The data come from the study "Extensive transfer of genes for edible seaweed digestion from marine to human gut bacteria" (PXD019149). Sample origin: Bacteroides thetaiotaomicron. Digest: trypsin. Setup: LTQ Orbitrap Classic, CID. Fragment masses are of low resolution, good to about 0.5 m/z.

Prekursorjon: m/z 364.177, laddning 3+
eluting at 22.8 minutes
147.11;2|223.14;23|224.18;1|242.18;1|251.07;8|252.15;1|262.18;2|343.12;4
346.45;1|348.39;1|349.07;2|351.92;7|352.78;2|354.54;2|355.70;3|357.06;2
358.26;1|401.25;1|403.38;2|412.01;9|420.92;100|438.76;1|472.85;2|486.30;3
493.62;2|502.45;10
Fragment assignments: 262.18 y2, 420.92 y7²⁺, 502.45 y8²⁺, 251.07 b2, 343.12 y3-H2O, 223.14 a2, 412.01 y7-H2O²⁺ or y7-NH3²⁺
Best hit: SYDHNLVDK 99%
Mods: none | Theoretical neutral mass: 1089.5091 Da | Bonds covered: 3 of 8 | Source protein: Small ribosomal subunit protein uS10 (rpsJ, Q8A475) | Position in protein: 11-19 | Organism: Bacteroides thetaiotaomicron | Precursor neutral mass: 1089.509 Da | Stretches of unproven order: D3-V7, D8-K9